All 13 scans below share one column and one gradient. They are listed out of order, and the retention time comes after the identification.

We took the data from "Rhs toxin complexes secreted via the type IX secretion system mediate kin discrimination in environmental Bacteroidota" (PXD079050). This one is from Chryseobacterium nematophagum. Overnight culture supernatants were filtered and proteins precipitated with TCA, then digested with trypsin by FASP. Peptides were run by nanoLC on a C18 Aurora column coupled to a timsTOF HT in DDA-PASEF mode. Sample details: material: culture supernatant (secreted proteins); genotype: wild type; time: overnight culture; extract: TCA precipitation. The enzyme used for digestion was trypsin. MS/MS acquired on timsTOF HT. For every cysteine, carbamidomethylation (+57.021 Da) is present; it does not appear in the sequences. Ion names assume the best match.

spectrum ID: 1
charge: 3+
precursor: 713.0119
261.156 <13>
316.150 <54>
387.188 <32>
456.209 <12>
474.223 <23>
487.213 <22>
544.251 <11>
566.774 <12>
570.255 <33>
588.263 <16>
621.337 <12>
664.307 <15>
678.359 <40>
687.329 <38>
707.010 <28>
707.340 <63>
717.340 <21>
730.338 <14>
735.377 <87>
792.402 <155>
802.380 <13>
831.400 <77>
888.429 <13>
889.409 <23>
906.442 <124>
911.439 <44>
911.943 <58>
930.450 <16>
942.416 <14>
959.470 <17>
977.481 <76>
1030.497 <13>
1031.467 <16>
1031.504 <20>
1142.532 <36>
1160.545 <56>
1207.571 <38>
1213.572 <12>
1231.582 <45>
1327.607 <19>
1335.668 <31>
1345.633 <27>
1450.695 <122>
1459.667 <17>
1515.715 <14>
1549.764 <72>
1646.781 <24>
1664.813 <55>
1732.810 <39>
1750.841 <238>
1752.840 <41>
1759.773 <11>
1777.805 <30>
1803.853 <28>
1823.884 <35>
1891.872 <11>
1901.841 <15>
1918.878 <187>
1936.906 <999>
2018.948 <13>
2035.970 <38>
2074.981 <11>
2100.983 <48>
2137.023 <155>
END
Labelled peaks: 261.156 -> y2 | 621.337 -> y5 | 678.359 -> y6 | 735.377 -> y7 | 792.402 -> y8 | 906.442 -> y9 | 977.481 -> y10 | 1207.571 -> y12 | 1335.668 -> y13 | 1450.695 -> y14 | 1549.764 -> y15 | 1750.841 -> y17 | 911.439 -> y18²⁺ | 1936.906 -> y19 | 2035.970 -> y20 | 316.150 -> b3 | 387.188 -> b4 | 474.223 -> b5 | 588.263 -> b6 | 687.329 -> b7 | 930.450 -> b9 | 1031.504 -> b10 | 1160.545 -> b11 | 1231.582 -> b12 | 1345.633 -> b13 | 1459.667 -> b15 | 730.338 -> b15²⁺ | 1777.805 -> b18 | 889.409 -> b18²⁺ | 717.340 -> y14-NH3²⁺ | 1646.781 -> y16-NH3 | 1803.853 -> y18-H2O | 1918.878 -> y19-H2O | 2018.948 -> y20-NH3 | 456.209 -> b5-H2O | 570.255 -> b6-H2O | 1142.532 -> b11-H2O | 1213.572 -> b12-H2O | 1327.607 -> b13-H2O | 664.307 -> b13-H2O²⁺ | 707.010 -> prec-H2O³⁺ | 707.340 -> prec-NH3³⁺ | 2137.023 -> prec | 911.943 -> y18²⁺ isotope
Rank 1: TVDASNVDKTEANGGGNFVNK (99%)
RT: 26.3 min

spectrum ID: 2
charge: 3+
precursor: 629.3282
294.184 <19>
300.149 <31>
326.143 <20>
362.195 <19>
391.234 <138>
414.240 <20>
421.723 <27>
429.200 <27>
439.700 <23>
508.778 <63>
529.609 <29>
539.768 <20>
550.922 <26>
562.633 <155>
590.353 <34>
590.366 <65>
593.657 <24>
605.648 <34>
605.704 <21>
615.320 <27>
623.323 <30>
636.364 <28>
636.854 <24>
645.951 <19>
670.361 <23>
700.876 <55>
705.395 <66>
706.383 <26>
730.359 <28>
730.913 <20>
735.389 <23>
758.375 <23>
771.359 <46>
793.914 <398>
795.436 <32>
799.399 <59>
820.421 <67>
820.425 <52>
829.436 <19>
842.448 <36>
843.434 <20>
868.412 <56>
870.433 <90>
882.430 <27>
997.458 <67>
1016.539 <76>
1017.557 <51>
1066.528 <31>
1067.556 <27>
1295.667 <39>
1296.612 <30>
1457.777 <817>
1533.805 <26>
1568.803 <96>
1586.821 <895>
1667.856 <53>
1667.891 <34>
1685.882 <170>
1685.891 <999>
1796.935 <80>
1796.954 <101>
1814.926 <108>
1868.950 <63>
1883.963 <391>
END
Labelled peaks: 294.184 -> y2 | 391.234 -> y3 | 590.366 -> y5 | 705.395 -> y6 | 820.421 -> y7 | 1016.539 -> y9 | 508.778 -> y9²⁺ | 636.364 -> y11²⁺ | 700.876 -> y12²⁺ | 1457.777 -> y13 | 1586.821 -> y14 | 793.914 -> y14²⁺ | 529.609 -> y14³⁺ | 1685.882 -> y15 | 843.434 -> y15²⁺ | 562.633 -> y15³⁺ | 1814.926 -> y16 | 605.648 -> y16³⁺ | 429.200 -> b4 | 771.359 -> b7 | 870.433 -> b8 | 1296.612 -> b12 | 1568.803 -> y14-H2O | 1667.891 -> y15-H2O | 1796.935 -> y16-H2O | 623.323 -> prec-H2O³⁺
Rank 1: AEVEGERVPVDDAKPFK (99%)
RT: 29.4 min

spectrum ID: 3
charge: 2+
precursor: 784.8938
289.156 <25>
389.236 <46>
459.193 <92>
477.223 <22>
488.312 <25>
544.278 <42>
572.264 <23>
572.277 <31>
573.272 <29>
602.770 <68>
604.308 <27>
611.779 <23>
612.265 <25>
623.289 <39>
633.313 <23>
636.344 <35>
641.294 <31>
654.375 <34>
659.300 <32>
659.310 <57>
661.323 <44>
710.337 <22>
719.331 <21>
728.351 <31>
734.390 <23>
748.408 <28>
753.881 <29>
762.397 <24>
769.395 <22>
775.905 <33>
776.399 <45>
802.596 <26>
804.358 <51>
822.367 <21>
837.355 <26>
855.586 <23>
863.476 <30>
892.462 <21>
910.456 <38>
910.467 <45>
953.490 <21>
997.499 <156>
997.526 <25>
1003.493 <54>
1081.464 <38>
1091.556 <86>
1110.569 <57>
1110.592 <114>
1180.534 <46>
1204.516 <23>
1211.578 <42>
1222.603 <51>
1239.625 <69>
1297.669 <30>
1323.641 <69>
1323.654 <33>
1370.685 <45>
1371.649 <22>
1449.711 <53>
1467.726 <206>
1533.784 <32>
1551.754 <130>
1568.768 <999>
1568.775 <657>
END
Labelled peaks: 389.236 -> y3 | 488.312 -> y4 | 910.467 -> y7 | 997.499 -> y8 | 1110.592 -> y9 | 1239.625 -> y10 | 1370.685 -> y11 | 1467.726 -> y12 | 459.193 -> b4 | 572.277 -> b5 | 659.310 -> b6 | 822.367 -> b7 | 1081.464 -> b9 | 1180.534 -> b10 | 719.331 -> b12²⁺ | 892.462 -> y7-H2O | 1222.603 -> y10-NH3 | 1449.711 -> y12-H2O | 641.294 -> b6-H2O | 804.358 -> b7-H2O | 710.337 -> b12-H2O²⁺ | 544.278 -> a5 | 1568.768 -> prec
Rank 1: TPMELSYMQVEKI (99%)
Further peaks fit a co-eluting peptide: LMTMGGNNLSFIGGR, 2+, precursor 784.39. Ions: 636.344 -> y6 | 863.476 -> y8 | 1091.556 -> y11 | 1323.641 -> y13
RT: 47.2 min

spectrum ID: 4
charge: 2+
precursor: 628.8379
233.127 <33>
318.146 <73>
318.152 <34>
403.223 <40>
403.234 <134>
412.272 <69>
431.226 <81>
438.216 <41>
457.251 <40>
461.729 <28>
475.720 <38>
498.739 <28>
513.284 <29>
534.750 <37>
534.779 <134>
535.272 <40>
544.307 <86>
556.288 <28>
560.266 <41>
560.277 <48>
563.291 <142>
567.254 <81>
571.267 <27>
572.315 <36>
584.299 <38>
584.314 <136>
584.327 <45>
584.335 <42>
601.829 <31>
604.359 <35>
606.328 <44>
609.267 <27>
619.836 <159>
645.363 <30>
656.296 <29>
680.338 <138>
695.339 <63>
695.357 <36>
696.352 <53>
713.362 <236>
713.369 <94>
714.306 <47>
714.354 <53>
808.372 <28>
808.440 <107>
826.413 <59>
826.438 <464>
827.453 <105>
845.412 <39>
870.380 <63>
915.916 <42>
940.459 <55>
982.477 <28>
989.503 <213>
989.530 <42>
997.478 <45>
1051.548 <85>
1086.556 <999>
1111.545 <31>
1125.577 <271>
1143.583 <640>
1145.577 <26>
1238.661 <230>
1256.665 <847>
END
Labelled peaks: 412.272 -> y3 | 584.314 -> y5 | 713.362 -> y6 | 826.438 -> y7 | 989.503 -> y8 | 1086.556 -> y9 | 1143.583 -> y10 | 431.226 -> b4 | 544.307 -> b5 | 845.412 -> b8 | 982.477 -> b9 | 695.339 -> y6-H2O | 808.440 -> y7-H2O | 534.779 -> y9-H2O²⁺ | 535.272 -> y9-NH3²⁺ | 1125.577 -> y10-H2O | 563.291 -> y10-H2O²⁺ | 403.234 -> a4 | 619.836 -> prec-H2O²⁺ | 1256.665 -> prec | 318.146 -> int. GPY
Rank 1: LGPYLEGDHKK (99%)
RT: 21.3 min

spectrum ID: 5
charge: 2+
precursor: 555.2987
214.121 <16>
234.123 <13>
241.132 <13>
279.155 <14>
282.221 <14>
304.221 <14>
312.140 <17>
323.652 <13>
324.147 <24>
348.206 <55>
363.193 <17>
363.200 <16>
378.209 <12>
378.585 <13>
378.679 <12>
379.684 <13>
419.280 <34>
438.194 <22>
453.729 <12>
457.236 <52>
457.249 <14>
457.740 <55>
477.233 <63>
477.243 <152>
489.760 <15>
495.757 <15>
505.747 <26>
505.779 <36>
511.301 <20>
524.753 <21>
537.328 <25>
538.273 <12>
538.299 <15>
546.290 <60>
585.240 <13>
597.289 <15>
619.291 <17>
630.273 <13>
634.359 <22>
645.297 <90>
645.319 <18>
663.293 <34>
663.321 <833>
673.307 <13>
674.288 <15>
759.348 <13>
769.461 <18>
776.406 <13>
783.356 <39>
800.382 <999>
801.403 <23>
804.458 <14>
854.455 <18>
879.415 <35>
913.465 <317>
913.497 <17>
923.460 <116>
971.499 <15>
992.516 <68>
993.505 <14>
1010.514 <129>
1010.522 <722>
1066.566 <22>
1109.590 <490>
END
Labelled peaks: 363.200 -> y3 | 477.243 -> y4 | 663.321 -> y5 | 800.382 -> y6 | 913.465 -> y7 | 457.236 -> y7²⁺ | 1010.514 -> y8 | 323.652 -> y5-NH3²⁺ | 783.356 -> y6-NH3 | 992.516 -> y8-H2O | 282.221 -> a3 | 546.290 -> prec-H2O²⁺ | 1109.590 -> prec | 324.147 -> int. HW | 348.206 -> int. PLH | 457.740 -> y7²⁺ isotope
Rank 1: VPLHWNTSR (99%)
RT: 27.4 min

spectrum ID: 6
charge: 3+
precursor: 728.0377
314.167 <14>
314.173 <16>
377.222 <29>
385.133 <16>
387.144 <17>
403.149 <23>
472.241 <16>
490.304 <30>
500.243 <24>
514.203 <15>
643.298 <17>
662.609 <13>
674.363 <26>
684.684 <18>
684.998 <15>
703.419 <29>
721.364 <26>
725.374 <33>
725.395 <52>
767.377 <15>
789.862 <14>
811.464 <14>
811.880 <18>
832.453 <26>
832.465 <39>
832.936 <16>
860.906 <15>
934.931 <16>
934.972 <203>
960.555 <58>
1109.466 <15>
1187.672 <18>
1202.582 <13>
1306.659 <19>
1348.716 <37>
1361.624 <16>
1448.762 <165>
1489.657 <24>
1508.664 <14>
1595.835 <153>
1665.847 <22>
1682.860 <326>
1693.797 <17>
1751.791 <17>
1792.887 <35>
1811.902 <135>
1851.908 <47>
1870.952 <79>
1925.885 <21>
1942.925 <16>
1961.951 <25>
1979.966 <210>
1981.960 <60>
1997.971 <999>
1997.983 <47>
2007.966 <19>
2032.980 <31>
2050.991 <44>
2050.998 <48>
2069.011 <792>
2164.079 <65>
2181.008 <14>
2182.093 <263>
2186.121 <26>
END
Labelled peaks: 377.222 -> y3 | 490.304 -> y4 | 703.419 -> y6 | 832.465 -> y7 | 960.555 -> y8 | 1187.672 -> y10 | 674.363 -> y11²⁺ | 1448.762 -> y12 | 1595.835 -> y13 | 1682.860 -> y14 | 1811.902 -> y15 | 934.972 -> y16²⁺ | 1997.971 -> y17 | 2069.011 -> y18 | 314.173 -> b3 | 500.243 -> b5 | 1109.466 -> b10 | 1665.847 -> y14-NH3 | 832.936 -> y14-H2O²⁺ | 1851.908 -> y16-NH3 | 1979.966 -> y17-H2O | 2050.991 -> y18-H2O | 472.241 -> a5 | 2182.093 -> prec | 403.149 -> int. EGES
Rank 1: IAEGESFTCNIKENVLMVK (99%)
RT: 43.2 min

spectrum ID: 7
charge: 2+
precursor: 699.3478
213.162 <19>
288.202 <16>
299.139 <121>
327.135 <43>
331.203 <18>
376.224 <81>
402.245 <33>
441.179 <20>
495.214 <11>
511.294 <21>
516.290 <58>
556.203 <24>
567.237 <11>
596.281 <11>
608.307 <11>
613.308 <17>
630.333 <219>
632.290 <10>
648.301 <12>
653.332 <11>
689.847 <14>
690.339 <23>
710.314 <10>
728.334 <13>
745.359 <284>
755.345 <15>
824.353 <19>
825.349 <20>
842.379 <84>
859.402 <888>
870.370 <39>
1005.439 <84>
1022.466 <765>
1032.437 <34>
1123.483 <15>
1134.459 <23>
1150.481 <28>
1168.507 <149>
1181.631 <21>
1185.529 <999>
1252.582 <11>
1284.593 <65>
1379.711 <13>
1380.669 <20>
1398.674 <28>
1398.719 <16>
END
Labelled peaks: 288.202 -> y2 | 402.245 -> y3 | 516.290 -> y4 | 630.333 -> y5 | 745.359 -> y6 | 859.402 -> y7 | 1022.466 -> y8 | 1185.529 -> y9 | 1284.593 -> y10 | 213.162 -> b2 | 376.224 -> b3 | 653.332 -> b5 | 613.308 -> y5-NH3 | 728.334 -> y6-NH3 | 842.379 -> y7-NH3 | 1005.439 -> y8-NH3 | 1168.507 -> y9-NH3 | 690.339 -> prec-H2O²⁺ | 299.139 -> int. YY-CO | 327.135 -> int. YY | 441.179 -> int. YYN | 556.203 -> int. YYND
Rank 1: LVYYNDNNNLR (99%)
RT: 29.4 min

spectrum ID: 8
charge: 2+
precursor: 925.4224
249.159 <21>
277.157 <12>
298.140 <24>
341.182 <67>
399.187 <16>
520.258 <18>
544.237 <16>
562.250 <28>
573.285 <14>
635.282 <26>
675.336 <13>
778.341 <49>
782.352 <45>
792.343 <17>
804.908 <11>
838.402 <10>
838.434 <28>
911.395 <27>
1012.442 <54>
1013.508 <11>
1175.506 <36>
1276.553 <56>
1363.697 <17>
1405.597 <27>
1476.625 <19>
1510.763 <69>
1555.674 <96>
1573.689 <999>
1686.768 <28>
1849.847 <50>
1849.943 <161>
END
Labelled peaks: 520.258 -> y4 | 635.282 -> y5 | 782.352 -> y6 | 911.395 -> y7 | 1012.442 -> y8 | 1175.506 -> y9 | 1276.553 -> y10 | 1405.597 -> y11 | 1476.625 -> y12 | 1573.689 -> y13 | 1686.768 -> y14 | 277.157 -> b2 | 675.336 -> b6 | 838.402 -> b7 | 778.341 -> y13-H2O²⁺ | 1555.674 -> b13-NH3 | 249.159 -> a2 | 1849.847 -> prec | 298.140 -> int. PAE | 399.187 -> int. PAET | 562.250 -> int. PAETY
Rank 1: YLPAETYTEFDNQMK (99%)
RT: 41.4 min

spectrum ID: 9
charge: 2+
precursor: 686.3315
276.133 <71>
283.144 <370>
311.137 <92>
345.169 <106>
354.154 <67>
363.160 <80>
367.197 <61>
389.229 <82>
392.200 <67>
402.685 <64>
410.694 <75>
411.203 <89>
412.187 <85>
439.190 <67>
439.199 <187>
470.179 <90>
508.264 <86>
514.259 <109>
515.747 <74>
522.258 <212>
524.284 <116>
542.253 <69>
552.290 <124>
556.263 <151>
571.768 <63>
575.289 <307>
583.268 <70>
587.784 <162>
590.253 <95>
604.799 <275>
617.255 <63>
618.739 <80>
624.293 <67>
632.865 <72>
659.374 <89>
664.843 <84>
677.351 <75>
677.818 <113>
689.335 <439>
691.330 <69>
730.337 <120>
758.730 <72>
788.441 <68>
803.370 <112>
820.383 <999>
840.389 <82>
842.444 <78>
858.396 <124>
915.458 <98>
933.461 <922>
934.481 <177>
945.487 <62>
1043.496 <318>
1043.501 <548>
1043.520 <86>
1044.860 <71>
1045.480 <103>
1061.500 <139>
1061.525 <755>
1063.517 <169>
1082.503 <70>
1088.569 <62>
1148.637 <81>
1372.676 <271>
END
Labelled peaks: 575.289 -> y5 | 689.335 -> y6 | 345.169 -> y6²⁺ | 820.383 -> y7 | 410.694 -> y7²⁺ | 933.461 -> y8 | 1061.525 -> y9 | 604.799 -> y10²⁺ | 311.137 -> b2 | 439.199 -> b3 | 552.290 -> b4 | 915.458 -> y8-H2O | 1043.501 -> y9-H2O | 522.258 -> y9-H2O²⁺ | 283.144 -> a2 | 411.203 -> a3 | 524.284 -> a4 | 677.818 -> prec-NH3²⁺ | 276.133 -> int. FQ | 470.179 -> int. MNSH
Rank 1: YFQIMNSHFGK (99%)
RT: 36.3 min

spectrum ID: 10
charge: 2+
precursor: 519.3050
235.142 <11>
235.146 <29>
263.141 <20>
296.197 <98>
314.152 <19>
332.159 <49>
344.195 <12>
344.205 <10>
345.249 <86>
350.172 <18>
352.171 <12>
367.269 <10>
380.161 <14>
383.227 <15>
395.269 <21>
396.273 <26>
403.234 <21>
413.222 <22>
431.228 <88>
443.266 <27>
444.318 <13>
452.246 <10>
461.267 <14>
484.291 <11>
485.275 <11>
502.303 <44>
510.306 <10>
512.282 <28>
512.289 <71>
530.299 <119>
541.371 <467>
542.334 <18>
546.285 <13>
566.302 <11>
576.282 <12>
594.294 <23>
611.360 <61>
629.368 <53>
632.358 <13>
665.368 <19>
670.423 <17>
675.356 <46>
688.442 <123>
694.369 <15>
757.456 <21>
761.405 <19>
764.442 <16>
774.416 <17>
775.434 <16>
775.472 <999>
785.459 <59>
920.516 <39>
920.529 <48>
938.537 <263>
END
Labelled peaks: 345.249 -> y3 | 444.318 -> y4 | 541.371 -> y5 | 688.442 -> y6 | 775.472 -> y7 | 938.537 -> y8 | 263.141 -> b2 | 350.172 -> b3 | 594.294 -> b5 | 757.456 -> y7-H2O | 920.529 -> y8-H2O | 332.159 -> b3-H2O | 576.282 -> b5-H2O | 675.356 -> b6-H2O | 774.416 -> b7-H2O | 235.146 -> a2 | 566.302 -> a5 | 510.306 -> prec-H2O²⁺ | 296.197 -> int. PVV | 344.195 -> int. FPV | 395.269 -> int. PVVV | 431.228 -> int. SFPV | 443.266 -> int. FPVV
Rank 1: VYSFPVVVK (99%)
RT: 42.0 min

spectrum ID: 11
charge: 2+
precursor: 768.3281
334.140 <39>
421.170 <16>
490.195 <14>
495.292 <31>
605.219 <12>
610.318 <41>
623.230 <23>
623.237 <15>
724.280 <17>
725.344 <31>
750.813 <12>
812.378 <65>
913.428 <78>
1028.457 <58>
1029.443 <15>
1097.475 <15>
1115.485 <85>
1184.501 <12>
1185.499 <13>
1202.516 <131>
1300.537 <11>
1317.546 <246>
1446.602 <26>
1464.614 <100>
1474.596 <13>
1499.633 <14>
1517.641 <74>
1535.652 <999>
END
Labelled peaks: 495.292 -> y4 | 610.318 -> y5 | 725.344 -> y6 | 812.378 -> y7 | 913.428 -> y8 | 1028.457 -> y9 | 1115.485 -> y10 | 1202.516 -> y11 | 1317.546 -> y12 | 1464.614 -> y13 | 334.140 -> b3 | 421.170 -> b4 | 623.230 -> b6 | 724.280 -> b7 | 1097.475 -> y10-H2O | 1184.501 -> y11-H2O | 1185.499 -> y11-NH3 | 1446.602 -> y13-H2O | 490.195 -> b5-H2O | 605.219 -> b6-H2O | 1535.652 -> prec
Rank 1: AFDSSDTSDDGYKK (99%)
RT: 19.3 min

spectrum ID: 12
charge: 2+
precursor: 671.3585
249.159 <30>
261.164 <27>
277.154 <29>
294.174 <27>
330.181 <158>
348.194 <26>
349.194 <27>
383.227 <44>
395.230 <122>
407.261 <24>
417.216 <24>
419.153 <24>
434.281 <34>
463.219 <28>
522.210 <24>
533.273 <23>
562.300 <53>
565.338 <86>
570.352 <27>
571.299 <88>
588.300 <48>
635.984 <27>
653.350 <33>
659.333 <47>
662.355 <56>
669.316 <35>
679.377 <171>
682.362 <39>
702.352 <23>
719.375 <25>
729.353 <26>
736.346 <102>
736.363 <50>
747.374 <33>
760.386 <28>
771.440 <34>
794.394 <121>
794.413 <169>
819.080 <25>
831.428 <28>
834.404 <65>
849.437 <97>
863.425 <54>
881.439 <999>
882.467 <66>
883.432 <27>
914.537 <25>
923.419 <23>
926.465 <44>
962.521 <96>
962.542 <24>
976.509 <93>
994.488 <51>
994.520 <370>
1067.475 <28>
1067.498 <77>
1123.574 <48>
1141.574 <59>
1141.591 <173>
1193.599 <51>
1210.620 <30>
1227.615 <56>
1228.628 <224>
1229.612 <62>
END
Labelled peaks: 395.230 -> y3 | 565.338 -> y5 | 679.377 -> y6 | 794.413 -> y7 | 881.439 -> y8 | 994.520 -> y9 | 1141.591 -> y10 | 571.299 -> y10²⁺ | 1228.628 -> y11 | 348.194 -> b3 | 834.404 -> b8 | 863.425 -> y8-H2O | 976.509 -> y9-H2O | 1123.574 -> y10-H2O | 562.300 -> y10-H2O²⁺ | 1210.620 -> y11-H2O | 330.181 -> b3-H2O | 662.355 -> prec-H2O²⁺ | 463.219 -> int. FLSD
Rank 1: ISFLSDNGLFTK (99%)
RT: 50.0 min

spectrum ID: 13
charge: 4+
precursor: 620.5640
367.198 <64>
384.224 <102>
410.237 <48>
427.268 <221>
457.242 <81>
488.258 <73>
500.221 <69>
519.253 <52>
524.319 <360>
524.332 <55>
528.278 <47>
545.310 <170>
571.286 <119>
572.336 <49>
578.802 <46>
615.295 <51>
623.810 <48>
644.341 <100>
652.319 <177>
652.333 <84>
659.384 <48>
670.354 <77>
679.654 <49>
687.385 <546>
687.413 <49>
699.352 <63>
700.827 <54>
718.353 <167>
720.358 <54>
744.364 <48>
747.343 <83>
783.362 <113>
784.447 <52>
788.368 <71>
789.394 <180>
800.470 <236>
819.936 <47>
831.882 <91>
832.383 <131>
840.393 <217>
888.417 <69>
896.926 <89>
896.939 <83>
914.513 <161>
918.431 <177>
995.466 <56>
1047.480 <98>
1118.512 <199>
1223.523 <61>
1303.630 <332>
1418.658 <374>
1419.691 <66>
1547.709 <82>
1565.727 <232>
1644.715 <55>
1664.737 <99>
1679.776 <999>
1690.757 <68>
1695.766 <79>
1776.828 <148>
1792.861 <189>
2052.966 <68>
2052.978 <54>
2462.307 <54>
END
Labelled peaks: 457.242 -> y3 | 571.286 -> y4 | 718.353 -> y5 | 789.394 -> y6 | 918.431 -> y7 | 1047.480 -> y8 | 1118.512 -> y9 | 623.810 -> y10²⁺ | 1303.630 -> y11 | 652.319 -> y11²⁺ | 1418.658 -> y12 | 1565.727 -> y13 | 783.362 -> y13²⁺ | 1679.776 -> y14 | 840.393 -> y14²⁺ | 1792.861 -> y15 | 896.926 -> y15²⁺ | 2052.966 -> y17 | 427.268 -> b4 | 524.319 -> b5 | 687.385 -> b6 | 800.470 -> b7 | 914.513 -> b8 | 615.295 -> y10-NH3²⁺ | 700.827 -> y12-H2O²⁺ | 1547.709 -> y13-H2O | 831.882 -> y14-NH3²⁺ | 888.417 -> y15-NH3²⁺ | 410.237 -> b4-NH3 | 670.354 -> b6-NH3 | 659.384 -> a6 | 832.383 -> y14-NH3²⁺ isotope
Rank 1: AKLNPYLNFDGKAEEAFNFYK (99%)
RT: 47.4 min